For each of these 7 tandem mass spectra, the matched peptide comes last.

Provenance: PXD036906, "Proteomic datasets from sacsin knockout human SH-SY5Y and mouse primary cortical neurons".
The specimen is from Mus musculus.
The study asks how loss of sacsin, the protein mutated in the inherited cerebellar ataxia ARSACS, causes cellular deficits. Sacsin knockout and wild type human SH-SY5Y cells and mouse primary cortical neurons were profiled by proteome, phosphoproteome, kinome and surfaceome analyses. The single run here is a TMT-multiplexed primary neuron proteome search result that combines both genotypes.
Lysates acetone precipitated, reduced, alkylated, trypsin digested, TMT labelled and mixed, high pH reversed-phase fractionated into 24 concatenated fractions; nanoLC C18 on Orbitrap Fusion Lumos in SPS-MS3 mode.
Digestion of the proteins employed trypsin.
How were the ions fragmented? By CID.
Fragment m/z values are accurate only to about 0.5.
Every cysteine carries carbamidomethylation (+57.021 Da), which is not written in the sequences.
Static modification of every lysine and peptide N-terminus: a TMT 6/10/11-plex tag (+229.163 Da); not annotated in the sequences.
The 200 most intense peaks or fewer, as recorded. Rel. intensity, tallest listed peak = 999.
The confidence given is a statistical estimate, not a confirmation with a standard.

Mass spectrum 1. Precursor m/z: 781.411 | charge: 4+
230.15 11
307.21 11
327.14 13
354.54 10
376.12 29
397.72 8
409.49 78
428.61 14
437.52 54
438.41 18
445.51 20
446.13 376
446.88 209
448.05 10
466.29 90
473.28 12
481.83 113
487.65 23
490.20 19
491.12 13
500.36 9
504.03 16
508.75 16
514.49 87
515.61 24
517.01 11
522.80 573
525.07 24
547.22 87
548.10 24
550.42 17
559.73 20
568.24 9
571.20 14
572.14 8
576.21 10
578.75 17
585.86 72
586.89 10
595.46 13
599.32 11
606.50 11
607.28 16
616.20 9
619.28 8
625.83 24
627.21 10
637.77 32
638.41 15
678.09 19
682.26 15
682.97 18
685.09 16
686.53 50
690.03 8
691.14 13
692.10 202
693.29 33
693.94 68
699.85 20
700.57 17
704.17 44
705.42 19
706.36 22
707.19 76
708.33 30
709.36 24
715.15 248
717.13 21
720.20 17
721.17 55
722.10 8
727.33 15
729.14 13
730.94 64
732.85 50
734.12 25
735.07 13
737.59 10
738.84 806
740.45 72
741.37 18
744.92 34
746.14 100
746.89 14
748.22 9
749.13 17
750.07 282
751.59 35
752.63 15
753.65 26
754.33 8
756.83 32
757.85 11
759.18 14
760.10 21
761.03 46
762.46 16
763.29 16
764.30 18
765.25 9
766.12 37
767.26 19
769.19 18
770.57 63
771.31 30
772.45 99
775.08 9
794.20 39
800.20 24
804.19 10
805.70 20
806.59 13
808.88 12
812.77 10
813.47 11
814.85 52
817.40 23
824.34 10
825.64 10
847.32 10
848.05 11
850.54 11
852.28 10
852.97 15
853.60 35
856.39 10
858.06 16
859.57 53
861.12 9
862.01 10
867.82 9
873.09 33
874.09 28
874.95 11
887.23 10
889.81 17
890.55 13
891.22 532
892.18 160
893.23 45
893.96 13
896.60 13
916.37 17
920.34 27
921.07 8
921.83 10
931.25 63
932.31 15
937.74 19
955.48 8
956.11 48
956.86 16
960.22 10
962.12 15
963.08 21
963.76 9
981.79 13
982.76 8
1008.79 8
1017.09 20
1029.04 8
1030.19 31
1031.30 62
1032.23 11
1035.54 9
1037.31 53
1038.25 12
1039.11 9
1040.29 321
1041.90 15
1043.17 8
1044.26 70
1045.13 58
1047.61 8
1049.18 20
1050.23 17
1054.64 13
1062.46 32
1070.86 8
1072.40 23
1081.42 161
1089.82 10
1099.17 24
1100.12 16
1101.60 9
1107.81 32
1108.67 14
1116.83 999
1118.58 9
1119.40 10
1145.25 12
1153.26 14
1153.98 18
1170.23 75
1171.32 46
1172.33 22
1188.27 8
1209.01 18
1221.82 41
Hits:
* GGSCLLNIPKPDEAYSAPSCGNK - 99%
Matched intensity: 44%; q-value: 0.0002
Ion assignments: y1 = 376.12; y3 = 547.22; y4 = 707.19; y5 = 794.20; y6 = 891.22; y6^2 = 446.13; y7^2 = 481.83; y15^2 = 1040.29; b5 = 704.17; b6 = 817.40; b7 = 931.25; b7^2 = 466.29; b8 = 1044.26; b8^2 = 522.80; b10^2 = 750.07; b13^2 = 920.34; b16^2 = 1081.42; b17^2 = 1116.83; y3+i = 548.10; y4+i = 708.33; y6+i = 892.18; b7+i = 932.31; b8+i = 1045.13

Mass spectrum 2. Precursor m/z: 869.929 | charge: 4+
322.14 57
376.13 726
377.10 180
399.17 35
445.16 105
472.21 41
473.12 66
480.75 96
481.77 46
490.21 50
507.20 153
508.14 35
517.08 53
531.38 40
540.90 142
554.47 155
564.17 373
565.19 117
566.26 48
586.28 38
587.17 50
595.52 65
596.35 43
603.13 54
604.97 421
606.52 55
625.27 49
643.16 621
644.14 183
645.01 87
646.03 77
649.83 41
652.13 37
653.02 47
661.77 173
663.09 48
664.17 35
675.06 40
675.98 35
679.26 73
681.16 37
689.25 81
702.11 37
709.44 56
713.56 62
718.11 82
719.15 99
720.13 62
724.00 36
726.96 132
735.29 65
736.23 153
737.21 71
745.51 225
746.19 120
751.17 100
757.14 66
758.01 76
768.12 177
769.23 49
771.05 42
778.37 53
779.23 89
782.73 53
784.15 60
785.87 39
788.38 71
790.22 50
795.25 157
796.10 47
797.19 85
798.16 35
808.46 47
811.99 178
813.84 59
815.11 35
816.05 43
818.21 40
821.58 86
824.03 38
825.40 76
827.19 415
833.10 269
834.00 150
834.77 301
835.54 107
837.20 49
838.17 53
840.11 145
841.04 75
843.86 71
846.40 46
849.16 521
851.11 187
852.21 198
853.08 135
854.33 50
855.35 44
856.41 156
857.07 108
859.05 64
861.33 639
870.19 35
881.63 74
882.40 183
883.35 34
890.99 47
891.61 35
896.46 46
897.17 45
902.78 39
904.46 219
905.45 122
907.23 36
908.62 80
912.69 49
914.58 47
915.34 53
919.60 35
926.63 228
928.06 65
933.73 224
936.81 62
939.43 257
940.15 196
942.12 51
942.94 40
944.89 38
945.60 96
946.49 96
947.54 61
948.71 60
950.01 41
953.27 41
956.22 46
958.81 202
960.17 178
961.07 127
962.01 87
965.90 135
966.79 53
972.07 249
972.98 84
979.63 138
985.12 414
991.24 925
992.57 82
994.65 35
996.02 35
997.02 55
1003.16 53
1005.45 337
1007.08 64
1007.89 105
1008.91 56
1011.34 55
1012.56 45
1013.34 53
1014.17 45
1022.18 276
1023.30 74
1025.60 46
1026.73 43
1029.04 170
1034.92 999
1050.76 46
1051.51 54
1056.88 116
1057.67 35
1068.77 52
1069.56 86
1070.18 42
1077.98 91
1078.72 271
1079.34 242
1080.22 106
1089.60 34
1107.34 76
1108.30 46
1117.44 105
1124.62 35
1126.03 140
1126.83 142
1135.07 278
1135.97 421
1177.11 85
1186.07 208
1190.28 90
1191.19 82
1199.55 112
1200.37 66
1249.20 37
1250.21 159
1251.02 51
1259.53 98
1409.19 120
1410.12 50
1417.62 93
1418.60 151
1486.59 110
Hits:
* SQPTPGYFTDDQTLDFLLQTQDGDGMK - 99%
Matched intensity: 24%; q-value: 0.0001
Ion assignments: y1 = 376.13; y2 = 507.20; y3 = 564.17; y4 = 679.26; y5 = 736.23; y6 = 851.11; y13^2 = 849.16; b2 = 445.16; b4 = 643.16; b6 = 797.19; b8 = 1107.34; b13^2 = 834.77; b16^2 = 1022.18; b17^2 = 1078.72; b6-H2O = 779.23; y9^2 or b9^2 = 604.97; b18-H2O^2 or y18-H2O^2 = 1126.03; y18^2 or b18^2 = 1135.07; y23^2 or y11-NH3 = 1417.62; y1+i = 377.10; y2+i = 508.14; y3+i = 565.19; b4+i = 644.14; y5+i = 737.21; b6+i = 798.16; b8+i = 1108.30

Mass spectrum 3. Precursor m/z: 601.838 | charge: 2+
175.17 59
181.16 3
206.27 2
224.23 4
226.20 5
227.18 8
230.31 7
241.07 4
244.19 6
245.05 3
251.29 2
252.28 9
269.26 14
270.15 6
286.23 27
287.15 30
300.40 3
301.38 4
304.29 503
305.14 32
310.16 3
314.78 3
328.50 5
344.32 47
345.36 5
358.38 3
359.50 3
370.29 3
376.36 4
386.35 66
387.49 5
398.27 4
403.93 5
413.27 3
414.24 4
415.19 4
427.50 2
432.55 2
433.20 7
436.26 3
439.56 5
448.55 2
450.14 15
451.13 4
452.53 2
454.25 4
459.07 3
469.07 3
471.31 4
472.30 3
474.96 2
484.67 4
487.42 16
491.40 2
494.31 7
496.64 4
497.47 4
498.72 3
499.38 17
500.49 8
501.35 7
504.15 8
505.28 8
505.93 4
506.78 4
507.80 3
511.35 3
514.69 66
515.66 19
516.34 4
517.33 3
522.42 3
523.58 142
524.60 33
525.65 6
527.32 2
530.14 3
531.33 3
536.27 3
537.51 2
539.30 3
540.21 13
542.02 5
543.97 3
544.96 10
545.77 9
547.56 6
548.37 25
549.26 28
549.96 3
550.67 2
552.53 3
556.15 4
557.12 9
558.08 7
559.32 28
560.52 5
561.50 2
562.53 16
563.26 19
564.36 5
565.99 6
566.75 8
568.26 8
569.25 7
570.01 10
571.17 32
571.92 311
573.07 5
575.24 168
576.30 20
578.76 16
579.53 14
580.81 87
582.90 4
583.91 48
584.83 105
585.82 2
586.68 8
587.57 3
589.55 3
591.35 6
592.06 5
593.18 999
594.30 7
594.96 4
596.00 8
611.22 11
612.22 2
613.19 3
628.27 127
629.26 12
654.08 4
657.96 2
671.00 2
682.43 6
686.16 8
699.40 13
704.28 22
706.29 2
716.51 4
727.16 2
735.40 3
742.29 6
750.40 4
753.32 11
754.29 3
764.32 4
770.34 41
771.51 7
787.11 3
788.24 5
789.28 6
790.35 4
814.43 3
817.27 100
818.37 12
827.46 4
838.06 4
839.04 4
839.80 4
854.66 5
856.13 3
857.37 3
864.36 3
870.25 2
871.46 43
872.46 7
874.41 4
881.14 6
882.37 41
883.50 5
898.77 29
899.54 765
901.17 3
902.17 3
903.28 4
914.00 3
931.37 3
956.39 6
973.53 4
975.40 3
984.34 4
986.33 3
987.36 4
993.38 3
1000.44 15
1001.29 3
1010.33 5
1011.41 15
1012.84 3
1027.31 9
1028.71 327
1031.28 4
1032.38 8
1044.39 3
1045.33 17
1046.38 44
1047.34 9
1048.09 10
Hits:
* RLEAAEER - 99%
Matched intensity: 63%; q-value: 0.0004
Ion assignments: y1 = 175.17; y2 = 304.29; y5 = 575.24; y6 = 704.28; y7 = 817.27; b1 = 386.35; b3 = 628.27; b5 = 770.34; b6 = 899.54; b7 = 1028.71; y2-H2O = 286.23; y2-NH3 = 287.15; b6-NH3 = 882.37; a6 = 871.46; prec-H2O^2 = 593.18; b1+i = 387.49; y5+i = 576.30; b3+i = 629.26; b5+i = 771.51; y7+i = 818.37; b6-NH3+i = 883.50

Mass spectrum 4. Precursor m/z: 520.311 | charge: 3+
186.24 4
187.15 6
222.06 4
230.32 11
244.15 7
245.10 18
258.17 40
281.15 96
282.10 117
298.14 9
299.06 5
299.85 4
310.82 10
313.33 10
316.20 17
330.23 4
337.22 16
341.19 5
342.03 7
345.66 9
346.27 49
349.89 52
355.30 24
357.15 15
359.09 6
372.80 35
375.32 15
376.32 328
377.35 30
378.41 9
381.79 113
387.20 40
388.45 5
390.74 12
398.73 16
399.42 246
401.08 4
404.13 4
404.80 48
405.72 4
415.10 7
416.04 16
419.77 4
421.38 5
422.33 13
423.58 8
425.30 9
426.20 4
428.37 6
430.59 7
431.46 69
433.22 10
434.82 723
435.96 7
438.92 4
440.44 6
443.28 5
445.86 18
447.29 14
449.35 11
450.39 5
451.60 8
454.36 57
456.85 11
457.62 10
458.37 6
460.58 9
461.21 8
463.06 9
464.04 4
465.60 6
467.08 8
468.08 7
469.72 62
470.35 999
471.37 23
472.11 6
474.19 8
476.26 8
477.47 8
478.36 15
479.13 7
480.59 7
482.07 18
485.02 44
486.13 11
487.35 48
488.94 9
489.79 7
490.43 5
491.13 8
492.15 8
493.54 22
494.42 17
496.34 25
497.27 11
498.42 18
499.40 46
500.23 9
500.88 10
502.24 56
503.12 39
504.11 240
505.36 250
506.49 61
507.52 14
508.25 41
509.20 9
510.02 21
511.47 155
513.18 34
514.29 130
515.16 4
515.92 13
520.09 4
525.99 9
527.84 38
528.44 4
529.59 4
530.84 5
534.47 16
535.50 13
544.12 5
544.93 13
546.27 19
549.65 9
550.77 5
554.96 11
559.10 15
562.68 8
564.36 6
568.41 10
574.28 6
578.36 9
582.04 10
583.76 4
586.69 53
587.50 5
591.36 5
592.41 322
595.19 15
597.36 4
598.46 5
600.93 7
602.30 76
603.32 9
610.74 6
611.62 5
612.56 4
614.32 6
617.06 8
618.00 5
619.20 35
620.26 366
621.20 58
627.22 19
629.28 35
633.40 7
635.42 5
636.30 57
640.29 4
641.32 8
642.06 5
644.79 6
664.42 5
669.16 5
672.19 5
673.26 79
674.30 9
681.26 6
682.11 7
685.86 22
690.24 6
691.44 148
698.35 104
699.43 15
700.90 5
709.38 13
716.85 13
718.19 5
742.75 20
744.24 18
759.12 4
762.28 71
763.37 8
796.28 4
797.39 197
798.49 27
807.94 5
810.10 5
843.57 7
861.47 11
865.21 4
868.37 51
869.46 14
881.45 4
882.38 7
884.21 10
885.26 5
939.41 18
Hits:
* LGNLAVAADEK - 99%
Matched intensity: 63%; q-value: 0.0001
Ion assignments: y1 = 376.32; y2 = 505.36; y3 = 620.26; y4 = 691.44; y5 = 762.28; y5^2 = 381.79; y6^2 = 431.46; b3 = 514.29; b5 = 698.35; b5^2 = 349.89; b6 = 797.39; b6^2 = 399.42; b7 = 868.37; b7^2 = 434.82; b8^2 = 470.35; b9^2 = 527.84; b10^2 = 592.41; y2-H2O = 487.35; y3-H2O = 602.30; y4-H2O = 673.26; b3-H2O = 496.34; y1+i = 377.35; b3-H2O+i = 497.27; y2+i = 506.49; b3+i = 515.16; y3-H2O+i = 603.32; y3+i = 621.20; y4-H2O+i = 674.30; b5+i = 699.43; y5+i = 763.37; b6+i = 798.49; b7+i = 869.46

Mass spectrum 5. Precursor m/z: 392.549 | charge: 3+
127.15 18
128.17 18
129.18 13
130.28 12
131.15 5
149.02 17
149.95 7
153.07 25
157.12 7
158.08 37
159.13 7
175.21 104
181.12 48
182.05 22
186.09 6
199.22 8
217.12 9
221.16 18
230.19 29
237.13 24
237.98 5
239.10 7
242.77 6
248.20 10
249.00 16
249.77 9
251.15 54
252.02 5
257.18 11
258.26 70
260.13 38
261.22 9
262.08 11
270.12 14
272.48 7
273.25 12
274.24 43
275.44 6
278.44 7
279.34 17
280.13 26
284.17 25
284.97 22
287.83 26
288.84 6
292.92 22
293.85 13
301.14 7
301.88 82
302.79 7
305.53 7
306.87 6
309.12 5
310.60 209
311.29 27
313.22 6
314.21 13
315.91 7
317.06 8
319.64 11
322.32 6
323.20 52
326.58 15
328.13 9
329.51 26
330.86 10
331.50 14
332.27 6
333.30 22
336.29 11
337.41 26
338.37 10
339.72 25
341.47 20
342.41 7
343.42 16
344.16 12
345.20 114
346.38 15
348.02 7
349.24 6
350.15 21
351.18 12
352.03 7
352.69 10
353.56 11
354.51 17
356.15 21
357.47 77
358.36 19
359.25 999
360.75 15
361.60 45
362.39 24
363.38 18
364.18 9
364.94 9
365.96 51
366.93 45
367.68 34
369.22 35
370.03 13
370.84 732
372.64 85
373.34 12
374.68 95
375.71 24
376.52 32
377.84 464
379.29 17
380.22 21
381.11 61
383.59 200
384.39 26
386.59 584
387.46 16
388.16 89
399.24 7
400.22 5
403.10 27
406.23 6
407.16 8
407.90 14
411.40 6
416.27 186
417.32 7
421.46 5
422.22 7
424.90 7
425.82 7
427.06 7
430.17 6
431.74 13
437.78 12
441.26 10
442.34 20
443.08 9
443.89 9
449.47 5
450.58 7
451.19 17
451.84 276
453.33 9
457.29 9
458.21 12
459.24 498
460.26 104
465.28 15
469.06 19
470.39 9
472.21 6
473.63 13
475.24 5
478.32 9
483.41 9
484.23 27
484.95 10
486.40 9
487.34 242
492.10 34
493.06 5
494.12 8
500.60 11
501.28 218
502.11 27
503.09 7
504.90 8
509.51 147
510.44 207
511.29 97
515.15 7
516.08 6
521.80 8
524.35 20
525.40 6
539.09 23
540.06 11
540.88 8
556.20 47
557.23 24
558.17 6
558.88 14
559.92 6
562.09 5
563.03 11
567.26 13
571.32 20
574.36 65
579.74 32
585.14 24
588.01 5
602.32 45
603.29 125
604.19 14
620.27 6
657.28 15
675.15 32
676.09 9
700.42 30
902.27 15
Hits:
* DRTDANVR - 99%
Matched intensity: 39%; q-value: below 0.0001
Ion assignments: y1 = 175.21; y2 = 274.24; y3 = 388.16; y4 = 459.24; y4^2 = 230.19; y5^2 = 287.83; y7^2 = 416.27; b1 = 345.20; b3 = 602.32; b3^2 = 301.88; b4^2 = 359.25; b6^2 = 451.84; y1-NH3 = 158.08; b2-NH3 = 484.23; b2 or b7^2 = 501.28; prec-H2O^3 = 386.59; y4+i = 460.26

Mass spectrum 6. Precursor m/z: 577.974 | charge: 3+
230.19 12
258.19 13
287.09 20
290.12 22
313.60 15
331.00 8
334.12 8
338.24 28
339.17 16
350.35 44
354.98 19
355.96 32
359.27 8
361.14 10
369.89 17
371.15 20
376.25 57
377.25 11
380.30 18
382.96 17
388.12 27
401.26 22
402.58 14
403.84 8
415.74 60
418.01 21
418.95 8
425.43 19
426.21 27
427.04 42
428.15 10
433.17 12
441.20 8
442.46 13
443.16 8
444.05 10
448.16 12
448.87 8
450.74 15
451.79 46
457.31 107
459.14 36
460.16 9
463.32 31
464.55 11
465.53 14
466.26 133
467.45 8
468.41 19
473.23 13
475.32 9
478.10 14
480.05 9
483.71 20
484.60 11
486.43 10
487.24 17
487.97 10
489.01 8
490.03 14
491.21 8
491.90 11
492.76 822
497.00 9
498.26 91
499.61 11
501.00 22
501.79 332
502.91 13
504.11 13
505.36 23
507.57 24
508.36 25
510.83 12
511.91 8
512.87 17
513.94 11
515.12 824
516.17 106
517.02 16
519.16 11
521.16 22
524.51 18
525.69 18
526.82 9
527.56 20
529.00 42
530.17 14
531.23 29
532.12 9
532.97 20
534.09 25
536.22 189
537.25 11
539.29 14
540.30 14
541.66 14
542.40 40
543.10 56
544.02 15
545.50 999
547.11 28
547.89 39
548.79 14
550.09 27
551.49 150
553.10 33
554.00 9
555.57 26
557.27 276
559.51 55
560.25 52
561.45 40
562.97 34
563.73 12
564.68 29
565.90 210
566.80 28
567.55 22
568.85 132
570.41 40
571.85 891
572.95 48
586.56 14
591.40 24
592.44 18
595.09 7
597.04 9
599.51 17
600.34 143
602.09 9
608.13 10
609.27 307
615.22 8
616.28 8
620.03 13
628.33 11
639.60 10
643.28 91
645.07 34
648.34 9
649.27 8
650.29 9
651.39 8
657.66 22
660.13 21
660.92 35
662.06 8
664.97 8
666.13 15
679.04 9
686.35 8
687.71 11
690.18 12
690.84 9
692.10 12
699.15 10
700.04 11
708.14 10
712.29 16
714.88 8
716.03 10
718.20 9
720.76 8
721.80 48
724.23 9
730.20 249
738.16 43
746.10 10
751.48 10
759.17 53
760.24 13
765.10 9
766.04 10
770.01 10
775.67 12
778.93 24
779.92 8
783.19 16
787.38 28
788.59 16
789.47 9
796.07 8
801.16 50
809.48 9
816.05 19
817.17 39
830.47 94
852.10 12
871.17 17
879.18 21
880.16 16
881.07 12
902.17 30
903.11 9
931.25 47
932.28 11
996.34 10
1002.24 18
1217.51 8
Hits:
* ESLTVATASQPGADR - 99%
Matched intensity: 58%; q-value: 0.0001
Ion assignments: y2 = 290.12; y5 = 515.12; y6 = 643.28; y7 = 730.20; y9^2 = 451.79; b6 = 830.47; b7^2 = 466.26; b8^2 = 501.79; b9^2 = 545.50; b10^2 = 609.27; y5-NH3 = 498.26; b7-H2O^2 = 457.31; b8-H2O^2 = 492.76; b9-H2O^2 = 536.22; b10-H2O^2 = 600.34; a3 = 531.23; prec-H2O^3 = 571.85; y5+i = 516.17

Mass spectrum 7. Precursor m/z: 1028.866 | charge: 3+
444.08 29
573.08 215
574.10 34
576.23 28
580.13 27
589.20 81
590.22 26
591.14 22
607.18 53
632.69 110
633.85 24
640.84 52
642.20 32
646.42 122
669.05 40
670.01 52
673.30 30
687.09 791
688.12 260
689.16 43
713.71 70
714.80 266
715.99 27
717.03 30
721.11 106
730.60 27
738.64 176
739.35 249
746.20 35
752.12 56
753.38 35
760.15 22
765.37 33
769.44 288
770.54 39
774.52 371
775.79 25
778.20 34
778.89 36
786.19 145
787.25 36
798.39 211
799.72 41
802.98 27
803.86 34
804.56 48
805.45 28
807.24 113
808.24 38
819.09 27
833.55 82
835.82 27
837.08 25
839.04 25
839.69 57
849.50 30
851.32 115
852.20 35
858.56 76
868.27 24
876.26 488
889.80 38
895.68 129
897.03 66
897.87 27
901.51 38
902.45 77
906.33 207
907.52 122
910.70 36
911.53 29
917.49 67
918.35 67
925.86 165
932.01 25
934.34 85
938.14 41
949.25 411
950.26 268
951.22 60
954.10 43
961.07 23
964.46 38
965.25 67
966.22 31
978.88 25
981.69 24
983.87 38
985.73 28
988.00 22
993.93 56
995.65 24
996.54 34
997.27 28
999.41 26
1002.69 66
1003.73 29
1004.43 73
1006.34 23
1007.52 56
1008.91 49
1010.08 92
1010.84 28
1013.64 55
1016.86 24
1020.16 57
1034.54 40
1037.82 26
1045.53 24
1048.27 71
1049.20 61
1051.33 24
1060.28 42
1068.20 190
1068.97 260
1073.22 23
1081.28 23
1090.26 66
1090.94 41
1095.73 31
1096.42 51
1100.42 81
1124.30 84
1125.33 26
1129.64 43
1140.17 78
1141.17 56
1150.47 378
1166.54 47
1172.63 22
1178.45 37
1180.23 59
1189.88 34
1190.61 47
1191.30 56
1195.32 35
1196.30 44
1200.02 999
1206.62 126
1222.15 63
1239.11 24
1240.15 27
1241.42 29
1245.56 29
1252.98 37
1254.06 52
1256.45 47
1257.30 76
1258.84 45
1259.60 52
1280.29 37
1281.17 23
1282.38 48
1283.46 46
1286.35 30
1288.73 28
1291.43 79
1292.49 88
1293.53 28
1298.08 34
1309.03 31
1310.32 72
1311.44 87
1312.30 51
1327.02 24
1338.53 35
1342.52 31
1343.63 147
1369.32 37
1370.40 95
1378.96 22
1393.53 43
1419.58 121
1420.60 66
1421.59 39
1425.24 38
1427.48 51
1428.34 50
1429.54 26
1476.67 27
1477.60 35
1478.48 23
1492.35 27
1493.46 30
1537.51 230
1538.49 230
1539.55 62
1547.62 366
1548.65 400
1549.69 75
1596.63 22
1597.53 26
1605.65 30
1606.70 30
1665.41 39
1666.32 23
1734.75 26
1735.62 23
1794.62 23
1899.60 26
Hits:
* LTYSIVGSQIQGAPASSFVYVNPEDGR - 99%
Matched intensity: 46%; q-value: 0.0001
Ion assignments: y5 = 573.08; y6 = 687.09; y7 = 786.19; y8 = 949.25; y9 = 1048.27; y10 = 1195.32; y11 = 1282.38; y13^2 = 721.11; y14 = 1537.51; y14^2 = 769.44; y16^2 = 833.55; b2 = 444.08; b3 = 607.18; b5 = 807.24; b6 = 906.33; b9 = 1178.45; b10^2 = 646.42; b11 = 1419.58; b12 = 1476.67; b13 = 1547.62; b13^2 = 774.52; b19^2 = 1068.97; b20^2 = 1150.47; b21^2 = 1200.02; b3-H2O = 589.20; b18-H2O^2 = 1010.08; y5+i = 574.10; b3-H2O+i = 590.22; y6+i = 688.12; y7+i = 787.25; b5+i = 808.24; b6+i = 907.52; y8+i = 950.26; y11+i = 1283.46; b11+i = 1420.60; y14+i = 1538.49; b13+i = 1548.65